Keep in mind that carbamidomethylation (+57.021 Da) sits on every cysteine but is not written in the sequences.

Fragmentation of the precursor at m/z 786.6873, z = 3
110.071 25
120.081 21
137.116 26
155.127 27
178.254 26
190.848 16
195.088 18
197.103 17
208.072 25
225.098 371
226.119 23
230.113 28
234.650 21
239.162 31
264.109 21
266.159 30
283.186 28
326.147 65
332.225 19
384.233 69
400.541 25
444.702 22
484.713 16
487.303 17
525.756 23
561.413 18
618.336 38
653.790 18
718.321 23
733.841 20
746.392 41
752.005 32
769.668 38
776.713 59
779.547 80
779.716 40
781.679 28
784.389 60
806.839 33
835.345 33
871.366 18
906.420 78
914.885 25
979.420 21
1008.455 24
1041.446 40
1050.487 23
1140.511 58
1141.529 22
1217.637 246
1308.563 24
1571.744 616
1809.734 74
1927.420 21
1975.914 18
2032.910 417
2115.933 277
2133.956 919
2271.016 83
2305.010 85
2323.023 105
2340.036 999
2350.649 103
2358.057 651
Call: SHTGER[Label:13C(6)15N(4)]PFQCNQCGASFTQK[Label:13C(6)15N(2)]
How sure: 0.99
Competing matches: none
Formula: C84[13C]12H146N26[15N]6O33S2
Mass error: +0.2 ppm
Intensity explained: 53%
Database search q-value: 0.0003
Matched peaks:
155.13,y1 +K[Label:13C(6)15N(2)]
283.19,y2 +Q
384.23,y3 +T
266.16,y4++ +F
618.34,y5 +S
746.39,y7 +GA
906.42,y8 +C
1308.56,y11 +CNQ
2032.91,y17
2133.96,y18 +T
2271.02,y19 +H
225.10,b2 +SH
326.15,b3 +T
1050.49,b9
525.76,b9++
806.84,b13++
835.35,b14++ +G
137.12,y1-H2O
1008.46,y17-NH3++
2115.93,y18-H2O
653.79,b11-H2O++
1809.73,b16-H2O
197.10,a2
2358.06,precursor
230.11,internal TQ
110.07,H immonium
120.08,F immonium

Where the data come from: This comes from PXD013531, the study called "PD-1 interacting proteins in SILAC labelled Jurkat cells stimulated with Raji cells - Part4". Organism: Homo sapiens. The sample: strain: Jurkat T cells with heavy-labelled Raji B cells; material: PD-1-OST affinity-purified complexes from cell lysate; extract: Strep-Tactin affinity purification. Protease for the digest: trypsin. Measured on Orbitrap Fusion Lumos. Multiply charged fragments may be listed at their singly charged m/z, since the data were charge-deconvoluted.